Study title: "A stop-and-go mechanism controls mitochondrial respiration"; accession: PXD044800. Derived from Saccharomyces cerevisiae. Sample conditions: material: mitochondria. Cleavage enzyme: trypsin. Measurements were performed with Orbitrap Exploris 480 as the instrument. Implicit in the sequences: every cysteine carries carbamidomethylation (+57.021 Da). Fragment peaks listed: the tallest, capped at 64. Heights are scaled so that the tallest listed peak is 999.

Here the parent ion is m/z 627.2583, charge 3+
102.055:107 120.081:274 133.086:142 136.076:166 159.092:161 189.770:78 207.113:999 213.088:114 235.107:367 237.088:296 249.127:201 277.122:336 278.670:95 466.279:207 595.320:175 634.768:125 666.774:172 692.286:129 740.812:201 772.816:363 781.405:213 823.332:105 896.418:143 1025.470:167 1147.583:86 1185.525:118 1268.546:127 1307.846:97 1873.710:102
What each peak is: 466.279 (y3 +YRK); 595.320 (y4 +E); 781.405 (y5 +W); 896.418 (y6 +D); 1025.470 (y7 +E); 666.774 (y9^2 +M(ox)C); 772.816 (y11^2 +PD); 823.332 (y12^2 +T); 235.107 (b2 +SF); 1268.546 (y9-CH4SO); 634.768 (y9-CH4SO^2); 740.812 (y11-CH4SO^2); 207.113 (a2); 213.088 (int. PD); 102.055 (immonium E); 120.081 (immonium F); 136.076 (immonium Y); 159.092 (immonium W)
Best candidate: SFTPDM(ox)CEDWEYRK 99%
Modifications: oxidation on M6
Molecular formula: C81H114N20O28S2
Monoisotopic mass: 1878.7553 Da
Matched intensity: 71%
Backbone bonds with an ion: 8 of 13
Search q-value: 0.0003
Protein: Cytochrome oxidase assembly protein SHY1 (SHY1, P53266)
Taxon: Saccharomyces cerevisiae
Order not fixed by the main ion series: S1-F2, P4-D5, M6-C7, Y12-K14